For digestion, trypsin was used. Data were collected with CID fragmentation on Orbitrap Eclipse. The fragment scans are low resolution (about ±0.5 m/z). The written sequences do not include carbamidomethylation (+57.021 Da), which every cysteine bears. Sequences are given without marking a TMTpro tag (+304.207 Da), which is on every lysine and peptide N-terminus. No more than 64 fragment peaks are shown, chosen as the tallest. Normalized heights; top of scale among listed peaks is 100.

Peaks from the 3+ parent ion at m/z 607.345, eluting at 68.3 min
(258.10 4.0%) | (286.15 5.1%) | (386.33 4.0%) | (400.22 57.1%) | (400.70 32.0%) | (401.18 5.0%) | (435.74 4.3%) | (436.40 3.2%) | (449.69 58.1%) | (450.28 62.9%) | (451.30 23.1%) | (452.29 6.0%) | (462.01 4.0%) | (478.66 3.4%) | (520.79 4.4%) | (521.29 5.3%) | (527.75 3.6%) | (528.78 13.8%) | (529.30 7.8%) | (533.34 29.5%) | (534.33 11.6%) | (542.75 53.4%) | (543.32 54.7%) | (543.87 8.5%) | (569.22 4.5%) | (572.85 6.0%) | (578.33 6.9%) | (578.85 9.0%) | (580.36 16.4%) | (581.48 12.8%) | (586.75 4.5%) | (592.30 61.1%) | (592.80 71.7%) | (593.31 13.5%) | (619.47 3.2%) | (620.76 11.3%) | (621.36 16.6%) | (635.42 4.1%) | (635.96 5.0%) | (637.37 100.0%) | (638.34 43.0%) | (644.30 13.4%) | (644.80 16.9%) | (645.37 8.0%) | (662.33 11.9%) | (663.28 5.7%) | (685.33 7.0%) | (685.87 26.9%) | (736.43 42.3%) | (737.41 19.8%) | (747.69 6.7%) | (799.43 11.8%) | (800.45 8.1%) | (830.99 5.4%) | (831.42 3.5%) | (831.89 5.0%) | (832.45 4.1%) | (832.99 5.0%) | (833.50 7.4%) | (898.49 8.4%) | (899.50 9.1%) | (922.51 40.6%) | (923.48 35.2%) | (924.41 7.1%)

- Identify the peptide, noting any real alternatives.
  LDEHVWVGEK, 99%

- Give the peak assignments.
  637.37 → y3
592.80 → b7^2+
449.69 → b5^2+
400.22 → b4^2+
542.75 → b6^2+
638.34 → y3 13C
736.43 → y4
922.51 → y5
533.34 → b2
451.30 → y1
737.41 → y4 13C
644.80 → y8^2+
580.36 → y2
662.33 → b3
799.43 → b4
534.33 → b2 13C
620.76 → b8^2+
898.49 → b5
685.33 → b9^2+
452.29 → y1 13C
663.28 → b3 13C

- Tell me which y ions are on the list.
  y1, y2, y3, y4, y5 and y8.